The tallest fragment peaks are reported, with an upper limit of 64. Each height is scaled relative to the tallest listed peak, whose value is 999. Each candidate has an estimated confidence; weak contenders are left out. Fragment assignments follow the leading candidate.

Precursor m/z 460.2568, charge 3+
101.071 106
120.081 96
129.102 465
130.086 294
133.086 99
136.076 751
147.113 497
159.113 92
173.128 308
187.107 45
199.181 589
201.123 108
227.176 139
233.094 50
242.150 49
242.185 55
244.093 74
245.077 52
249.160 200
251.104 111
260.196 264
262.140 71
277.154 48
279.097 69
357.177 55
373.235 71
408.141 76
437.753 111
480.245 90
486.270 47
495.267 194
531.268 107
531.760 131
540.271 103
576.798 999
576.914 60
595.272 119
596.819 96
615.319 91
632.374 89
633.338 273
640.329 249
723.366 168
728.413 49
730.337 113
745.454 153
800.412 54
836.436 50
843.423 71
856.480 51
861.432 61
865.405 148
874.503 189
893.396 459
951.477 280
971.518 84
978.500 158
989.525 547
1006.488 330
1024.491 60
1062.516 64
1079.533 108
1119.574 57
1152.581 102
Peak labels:
y1: 147.113
y2: 260.196
y5: 632.374
y6: 745.454
y6^2: 373.235
y7: 874.503
y7^2: 437.753
y8: 989.525
y8^2: 495.267
y9: 1152.581
y9^2: 576.798
y10^2: 633.338
b2: 227.176
b9: 1119.574
y1-18: 129.102
y1-17: 130.086
y2-18: 242.185
y7-18: 856.480
y8-18: 971.518
a2: 199.181
internal DE: 245.077
internal LY-28: 249.160
internal YD-28: 251.104
internal LY: 277.154
internal YD: 279.097
internal YDE: 408.141
internal EIRS: 486.270
Imm-Y: 136.076
Candidates:
1) LLYDEIRSELK | 99%
Calculated mass: 1377.7504 Da | Precursor error: -1.3 ppm | Matched intensity: 60% | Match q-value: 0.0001 | Source protein: Small ribosomal subunit protein uS2m (MRP4, P32902) | Protein's organism: Saccharomyces cerevisiae

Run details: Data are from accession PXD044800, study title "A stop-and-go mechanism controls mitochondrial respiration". The material is from Saccharomyces cerevisiae. Digestion protease: trypsin. Measured on Orbitrap Exploris 480.